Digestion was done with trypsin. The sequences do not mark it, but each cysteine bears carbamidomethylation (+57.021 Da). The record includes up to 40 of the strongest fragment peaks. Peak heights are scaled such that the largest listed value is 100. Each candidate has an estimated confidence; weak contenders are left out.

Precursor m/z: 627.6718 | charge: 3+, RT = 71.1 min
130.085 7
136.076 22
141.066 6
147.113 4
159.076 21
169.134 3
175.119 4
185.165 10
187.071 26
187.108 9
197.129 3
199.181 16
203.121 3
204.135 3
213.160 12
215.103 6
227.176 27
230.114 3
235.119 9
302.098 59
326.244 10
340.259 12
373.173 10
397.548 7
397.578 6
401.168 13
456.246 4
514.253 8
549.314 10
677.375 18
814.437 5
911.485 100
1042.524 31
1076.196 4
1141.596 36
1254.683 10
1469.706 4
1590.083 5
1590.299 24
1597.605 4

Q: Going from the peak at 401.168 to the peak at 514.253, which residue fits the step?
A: That is a gap of 113.085, so it matches leucine or isoleucine (L/I) (residue mass 113.084).

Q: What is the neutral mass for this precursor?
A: That works out to 1879.994 Da: (m/z − 1.00728) × 3.

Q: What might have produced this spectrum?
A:
* DADVLIIVMPHQFLNR	99%

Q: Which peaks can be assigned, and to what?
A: [(175.12, "y1+"), (549.31, "y4+"), (677.38, "y5+"), (814.44, "y6+"), (911.49, "y7+"), (456.25, "y7++"), (1042.52, "y8+"), (1141.60, "y9+"), (1254.68, "y10+"), (187.07, "b2+"), (302.10, "b3+"), (401.17, "b4+"), (514.25, "b5+"), (159.08, "a2+"), (373.17, "a4+"), (185.17, "VL-CO internal"), (187.11, "DV-CO internal"), (199.18, "LI-CO internal"), (213.16, "VL internal"), (215.10, "DV internal"), (227.18, "LI internal"), (235.12, "PH internal"), (326.24, "VLI internal"), (340.26, "LII internal")]

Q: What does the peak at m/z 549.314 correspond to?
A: For m/z 549.314, the assignment is y4+: the last 4 residues (FLNR), charge 1+.